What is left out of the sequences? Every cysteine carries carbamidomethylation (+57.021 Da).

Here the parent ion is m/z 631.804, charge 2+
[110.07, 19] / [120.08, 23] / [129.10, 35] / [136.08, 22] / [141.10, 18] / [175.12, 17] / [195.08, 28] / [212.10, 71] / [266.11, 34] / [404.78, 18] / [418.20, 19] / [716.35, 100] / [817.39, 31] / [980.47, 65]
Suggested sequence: NPAYTPDDLTR, probability 99%
Calculated monoisotopic mass: 1261.5939 Da; Share of listed intensity explained: 74%; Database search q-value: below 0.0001; Source protein: M16 family peptidase (CCNA_02661, A0A0H3CB39); Species: Caulobacter vibrioides; Residues the ladder does not order: N1-P2, P6-T10
Assignments:
immonium Y	136.08
y1+	175.12
b2-NH3+	195.08
b2+	212.10
b3-NH3+	266.11
y6+	716.35
y7+	817.39
y8+	980.47

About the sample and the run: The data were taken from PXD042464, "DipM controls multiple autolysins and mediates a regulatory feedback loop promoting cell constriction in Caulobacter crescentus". Sampled organism(s): Caulobacter vibrioides. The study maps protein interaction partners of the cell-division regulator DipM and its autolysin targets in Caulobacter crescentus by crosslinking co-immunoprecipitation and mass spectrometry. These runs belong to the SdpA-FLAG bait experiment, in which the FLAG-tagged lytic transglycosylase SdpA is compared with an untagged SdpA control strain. Sample conditions: strain: NA1000 derivative; material: cells; extract: anti-FLAG co-immunoprecipitation after formaldehyde crosslinking. Proteins were subjected to digestion with trypsin. Peptides were fragmented with HCD and the spectra were recorded on Q Exactive Plus.